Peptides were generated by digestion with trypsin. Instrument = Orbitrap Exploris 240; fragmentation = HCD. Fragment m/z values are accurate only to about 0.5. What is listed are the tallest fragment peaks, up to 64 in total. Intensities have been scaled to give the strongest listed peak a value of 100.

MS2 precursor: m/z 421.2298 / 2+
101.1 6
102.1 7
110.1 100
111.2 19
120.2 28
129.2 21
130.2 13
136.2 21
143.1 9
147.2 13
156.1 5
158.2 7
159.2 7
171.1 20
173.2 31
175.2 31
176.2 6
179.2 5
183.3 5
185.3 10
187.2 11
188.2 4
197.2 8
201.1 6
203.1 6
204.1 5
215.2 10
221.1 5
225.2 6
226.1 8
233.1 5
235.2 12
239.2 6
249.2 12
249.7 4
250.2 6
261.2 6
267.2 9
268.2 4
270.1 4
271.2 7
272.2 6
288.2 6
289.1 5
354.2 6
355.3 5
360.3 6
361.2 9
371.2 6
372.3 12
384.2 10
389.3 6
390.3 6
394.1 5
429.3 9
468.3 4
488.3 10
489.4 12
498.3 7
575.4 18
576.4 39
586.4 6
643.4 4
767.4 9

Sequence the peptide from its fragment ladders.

The precursor at m/z 421.2298, charge 2+, has a neutral mass of 840.445 Da.

y series (read from the C-terminus; start 19.018, water plus a proton):
y1 175.2: +156.2 = R
y2 288.2: +113.0 = L/I
y3 389.3: +101.1 = T
y4 488.3: +99.0 = V
y5 575.4: +87.1 = S
Delta mass, final y ion to intact peptide (MH+): 266.1 = a gap consistent with C + Y, or E + H

b ladder from the N-terminus, baseline proton = 1.007:
b2 267.2: +266.2 = a gap consistent with C + Y, or E + H
b3 354.2: +87.0 = S

Partial sequence: <gap 266.2>SVTLR. Any L could be I.

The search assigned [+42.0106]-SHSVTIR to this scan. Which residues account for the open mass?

The gap of 266.2 is [+42.0106]-SH, calculated 266.102.
The whole peptide comes to 840.445 Da, against 840.445 measured.

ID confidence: almost certain, 99%
Peak assignments: y1 = 175.2 | y2 = 288.2 | y3 = 389.3 | y4 = 488.3 | y5 = 575.4 | b2 = 267.2 | b3 = 354.2 | y1-NH3 = 158.2 | y2-H2O = 270.1 | y2-NH3 = 271.2 | y3-H2O = 371.2 | y3-NH3 = 372.3 | b2-H2O = 249.2 | a1 = 102.1 | a2 = 239.2 | H immonium = 110.1